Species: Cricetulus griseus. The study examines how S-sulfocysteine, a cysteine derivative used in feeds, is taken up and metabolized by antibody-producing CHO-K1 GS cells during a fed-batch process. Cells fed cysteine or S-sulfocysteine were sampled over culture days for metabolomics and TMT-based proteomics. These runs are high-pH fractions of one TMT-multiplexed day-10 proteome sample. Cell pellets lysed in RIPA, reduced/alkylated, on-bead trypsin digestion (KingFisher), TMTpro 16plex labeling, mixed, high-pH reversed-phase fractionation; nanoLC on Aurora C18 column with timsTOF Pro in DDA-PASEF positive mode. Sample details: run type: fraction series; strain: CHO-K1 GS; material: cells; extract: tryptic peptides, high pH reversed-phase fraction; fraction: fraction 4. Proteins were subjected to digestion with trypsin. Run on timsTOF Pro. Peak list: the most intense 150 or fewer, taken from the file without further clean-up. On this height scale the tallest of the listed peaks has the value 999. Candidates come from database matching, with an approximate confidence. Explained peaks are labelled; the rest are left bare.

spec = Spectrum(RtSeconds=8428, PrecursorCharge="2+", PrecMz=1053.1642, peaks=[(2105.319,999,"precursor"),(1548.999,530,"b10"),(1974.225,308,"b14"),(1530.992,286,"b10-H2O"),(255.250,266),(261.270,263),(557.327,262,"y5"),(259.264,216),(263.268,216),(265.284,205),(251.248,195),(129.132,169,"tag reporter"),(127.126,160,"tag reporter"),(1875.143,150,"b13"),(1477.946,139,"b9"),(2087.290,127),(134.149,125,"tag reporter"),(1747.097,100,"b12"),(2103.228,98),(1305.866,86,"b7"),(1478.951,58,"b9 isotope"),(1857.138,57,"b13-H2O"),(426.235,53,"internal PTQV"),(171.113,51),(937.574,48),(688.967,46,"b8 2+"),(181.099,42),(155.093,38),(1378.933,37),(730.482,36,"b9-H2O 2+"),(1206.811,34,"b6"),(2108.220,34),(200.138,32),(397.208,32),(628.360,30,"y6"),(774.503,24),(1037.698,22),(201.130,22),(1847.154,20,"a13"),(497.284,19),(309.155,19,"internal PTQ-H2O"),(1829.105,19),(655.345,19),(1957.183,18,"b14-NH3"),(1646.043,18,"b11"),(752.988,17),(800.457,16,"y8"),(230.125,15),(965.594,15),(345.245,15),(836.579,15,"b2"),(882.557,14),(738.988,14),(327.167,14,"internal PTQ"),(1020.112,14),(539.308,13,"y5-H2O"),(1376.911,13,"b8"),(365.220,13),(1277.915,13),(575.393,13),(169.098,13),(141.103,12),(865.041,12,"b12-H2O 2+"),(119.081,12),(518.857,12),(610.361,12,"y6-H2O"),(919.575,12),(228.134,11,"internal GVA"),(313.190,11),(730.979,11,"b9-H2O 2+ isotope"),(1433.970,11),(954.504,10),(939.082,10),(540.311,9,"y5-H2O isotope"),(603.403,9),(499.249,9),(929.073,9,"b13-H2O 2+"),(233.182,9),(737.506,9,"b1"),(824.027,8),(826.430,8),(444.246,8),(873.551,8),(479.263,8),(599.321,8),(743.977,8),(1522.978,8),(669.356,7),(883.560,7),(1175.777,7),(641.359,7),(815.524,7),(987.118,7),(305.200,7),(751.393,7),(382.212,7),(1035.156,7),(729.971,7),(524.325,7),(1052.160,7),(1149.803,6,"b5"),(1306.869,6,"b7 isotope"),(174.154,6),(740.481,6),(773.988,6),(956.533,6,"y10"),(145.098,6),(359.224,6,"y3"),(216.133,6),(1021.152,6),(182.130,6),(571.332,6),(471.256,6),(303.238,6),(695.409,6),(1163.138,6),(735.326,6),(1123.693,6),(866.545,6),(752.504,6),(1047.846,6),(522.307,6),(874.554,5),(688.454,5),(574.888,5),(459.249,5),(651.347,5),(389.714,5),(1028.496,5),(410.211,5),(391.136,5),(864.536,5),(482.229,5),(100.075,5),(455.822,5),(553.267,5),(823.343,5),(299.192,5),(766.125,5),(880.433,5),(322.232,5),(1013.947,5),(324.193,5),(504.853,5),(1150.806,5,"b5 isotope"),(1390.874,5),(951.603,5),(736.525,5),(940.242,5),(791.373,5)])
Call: [TMTpro]-K[TMTpro]VTVLGVATAPTQVL
Estimated probability: 0.99
Modified residues: a TMTpro tag on the N-terminus and a TMTpro tag on K1
Molecular formula: C84[13C]14H171N19[15N]4O26
Error: +1.0 ppm
Share of listed intensity explained: 59%
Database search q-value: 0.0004
Precursor neutral mass: 2104.314 Da
Order not fixed by the main ion series: T3-L5